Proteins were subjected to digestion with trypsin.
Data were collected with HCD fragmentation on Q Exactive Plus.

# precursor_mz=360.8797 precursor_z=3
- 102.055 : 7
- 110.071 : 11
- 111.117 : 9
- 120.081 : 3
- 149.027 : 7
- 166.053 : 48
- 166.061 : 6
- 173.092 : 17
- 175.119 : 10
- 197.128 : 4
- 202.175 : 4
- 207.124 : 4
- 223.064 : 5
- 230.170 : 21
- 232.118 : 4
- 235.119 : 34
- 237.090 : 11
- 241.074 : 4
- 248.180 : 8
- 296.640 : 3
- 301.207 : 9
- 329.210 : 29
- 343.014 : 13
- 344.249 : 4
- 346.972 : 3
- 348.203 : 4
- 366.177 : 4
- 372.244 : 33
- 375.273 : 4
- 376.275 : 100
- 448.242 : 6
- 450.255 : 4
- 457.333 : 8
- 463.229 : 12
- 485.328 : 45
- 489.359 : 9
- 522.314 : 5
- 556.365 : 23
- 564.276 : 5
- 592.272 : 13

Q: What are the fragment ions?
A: 376.275 = y1 | 489.359 = y2 | 235.119 = b2 | 348.203 = b3 | 463.229 = b4 | 232.118 = b4(2+) | 592.272 = b5 | 296.640 = b5(2+) | 207.124 = a2 | 564.276 = a5 | 366.177 = int(HLD) | 102.055 = imm(E) | 110.071 = imm(H) | 230.170 = whole tag

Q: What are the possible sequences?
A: PHLDELK[TMT6plex]
Estimated confidence: firm

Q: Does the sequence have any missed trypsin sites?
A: Count: 0.

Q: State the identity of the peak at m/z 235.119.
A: Identity of m/z 235.119: b2 - the first 2 residues (PH), charge 1+.

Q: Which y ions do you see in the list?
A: y1 and y2.